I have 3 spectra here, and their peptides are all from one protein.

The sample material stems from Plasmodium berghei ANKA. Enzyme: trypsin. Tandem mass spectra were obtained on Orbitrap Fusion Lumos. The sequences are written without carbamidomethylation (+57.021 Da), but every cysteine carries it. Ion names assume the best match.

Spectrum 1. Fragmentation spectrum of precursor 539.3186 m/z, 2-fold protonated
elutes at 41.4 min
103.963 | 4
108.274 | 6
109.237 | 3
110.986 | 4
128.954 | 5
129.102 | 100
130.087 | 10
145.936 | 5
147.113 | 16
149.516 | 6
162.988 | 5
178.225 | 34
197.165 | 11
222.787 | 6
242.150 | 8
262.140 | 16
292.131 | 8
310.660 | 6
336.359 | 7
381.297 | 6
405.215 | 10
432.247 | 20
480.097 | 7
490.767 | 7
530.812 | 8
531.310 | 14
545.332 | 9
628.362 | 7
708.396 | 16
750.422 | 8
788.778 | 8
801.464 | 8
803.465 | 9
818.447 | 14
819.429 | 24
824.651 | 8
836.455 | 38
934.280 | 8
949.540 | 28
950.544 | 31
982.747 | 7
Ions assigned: y1 at 147.11, y2 at 262.14, y4 at 432.25, y5 at 545.33, y6 at 708.40, y7 at 836.46, y8 at 949.54, y1-H2O at 129.10, y1-NH3 at 130.09, y7-H2O at 818.45, y7-NH3 at 819.43, precursor-NH3^2+ at 530.81, internal IQY at 405.22, y8 M+1 at 950.54
Best match: KIQYIGLDK (99%)

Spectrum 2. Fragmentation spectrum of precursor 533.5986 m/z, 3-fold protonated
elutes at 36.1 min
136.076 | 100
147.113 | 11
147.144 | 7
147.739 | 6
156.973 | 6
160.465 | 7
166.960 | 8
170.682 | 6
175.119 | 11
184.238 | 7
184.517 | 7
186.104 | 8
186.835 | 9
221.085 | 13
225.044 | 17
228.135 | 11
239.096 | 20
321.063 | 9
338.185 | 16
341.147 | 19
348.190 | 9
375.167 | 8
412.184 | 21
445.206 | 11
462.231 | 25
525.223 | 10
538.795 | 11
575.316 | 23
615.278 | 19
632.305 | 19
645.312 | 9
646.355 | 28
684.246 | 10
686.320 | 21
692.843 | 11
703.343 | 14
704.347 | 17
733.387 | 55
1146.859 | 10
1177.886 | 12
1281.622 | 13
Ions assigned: y1 at 147.11, y3 at 348.19, y4 at 462.23, y5 at 575.32, y6 at 646.36, y7 at 733.39, b5 at 632.31, b6 at 703.34, y4-NH3 at 445.21, y12-H2O^2+ at 645.31, b5-NH3 at 615.28, b6-NH3 at 686.32, internal IN at 228.14, internal PEN at 341.15, internal PENA at 412.18, imm(Y) at 136.08
Best match: KYPENAYSAINNSK (99%)

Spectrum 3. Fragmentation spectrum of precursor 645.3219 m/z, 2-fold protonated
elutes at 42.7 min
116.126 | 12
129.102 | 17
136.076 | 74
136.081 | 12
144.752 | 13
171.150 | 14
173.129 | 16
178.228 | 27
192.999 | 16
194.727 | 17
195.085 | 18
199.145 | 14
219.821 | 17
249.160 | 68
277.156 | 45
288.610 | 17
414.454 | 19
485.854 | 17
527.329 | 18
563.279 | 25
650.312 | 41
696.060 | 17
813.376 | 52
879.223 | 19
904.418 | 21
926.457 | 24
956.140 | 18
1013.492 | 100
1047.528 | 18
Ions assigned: y5 at 563.28, y6 at 650.31, y7 at 813.38, y8 at 926.46, y9 at 1013.49, b2 at 277.16, y1-H2O at 129.10, a2 at 249.16, imm(Y) at 136.08
Best match: IYSLYSSNTNK (99%)

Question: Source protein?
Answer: Exonuclease 1 (PBANKA_1202100, A0A509ALQ1).

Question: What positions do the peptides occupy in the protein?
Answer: KYPENAYSAINNSK (781-794), IYSLYSSNTNK (810-820), KIQYIGLDK (1125-1133).

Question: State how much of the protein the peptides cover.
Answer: 34/1146 residues (3%).